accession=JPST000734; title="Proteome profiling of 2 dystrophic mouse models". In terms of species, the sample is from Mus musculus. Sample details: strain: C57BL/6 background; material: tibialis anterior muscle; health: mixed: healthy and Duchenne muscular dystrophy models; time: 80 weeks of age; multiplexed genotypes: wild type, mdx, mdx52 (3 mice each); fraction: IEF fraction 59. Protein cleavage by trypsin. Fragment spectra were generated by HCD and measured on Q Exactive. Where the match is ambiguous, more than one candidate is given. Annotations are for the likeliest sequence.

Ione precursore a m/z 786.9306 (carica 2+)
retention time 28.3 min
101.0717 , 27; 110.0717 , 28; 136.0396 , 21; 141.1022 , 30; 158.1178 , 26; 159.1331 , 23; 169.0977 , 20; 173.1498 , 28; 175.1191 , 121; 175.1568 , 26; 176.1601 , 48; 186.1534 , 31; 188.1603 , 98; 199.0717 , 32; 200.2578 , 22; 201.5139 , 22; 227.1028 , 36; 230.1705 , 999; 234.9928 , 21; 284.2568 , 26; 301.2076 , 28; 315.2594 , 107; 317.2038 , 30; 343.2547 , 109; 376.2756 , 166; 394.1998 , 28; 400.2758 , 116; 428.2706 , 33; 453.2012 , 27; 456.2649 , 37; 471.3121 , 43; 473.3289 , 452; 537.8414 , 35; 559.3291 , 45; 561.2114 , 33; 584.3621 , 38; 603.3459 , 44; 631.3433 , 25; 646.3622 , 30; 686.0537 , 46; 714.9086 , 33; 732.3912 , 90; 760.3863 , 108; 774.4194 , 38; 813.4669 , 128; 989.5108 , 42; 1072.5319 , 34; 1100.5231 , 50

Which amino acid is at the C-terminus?
Lysine, symbol K.

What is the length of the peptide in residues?
Length: 10 residues.

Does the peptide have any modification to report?
Yes, list a TMT 6/10/11-plex tag on the N-terminus, carbamidomethylation on C4 and a TMT 6/10/11-plex tag on K10.

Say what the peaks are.
- y1 +K(tmt), 376.2756
- y2 +P, 473.3289
- y5 +PNE, 813.4669
- b1 +(tmt)-I, 343.2547
- b2 +G, 400.2758
- b3 +A, 471.3121
- b4 +C(cam), 631.3433
- b5 +E, 760.3863
- b8 +PNE, 1100.5231
- y3-H2O, 584.3621
- a1, 315.2594
- a4, 603.3459
- a5, 732.3912
- a8, 1072.5319
- cleaved tag, 230.1705

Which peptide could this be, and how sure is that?
(tmt)-IGAC(cam)EPNEPK(tmt)
Confidence: 0.99

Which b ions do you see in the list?
b1, b2, b3, b4, b5 and b8.

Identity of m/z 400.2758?
Peak m/z 400.2758 -> b2: the first 2 residues (IG), charge 1+.

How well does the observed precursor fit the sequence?
The mass error is +5.3 ppm, as the calculated m/z is 786.9264.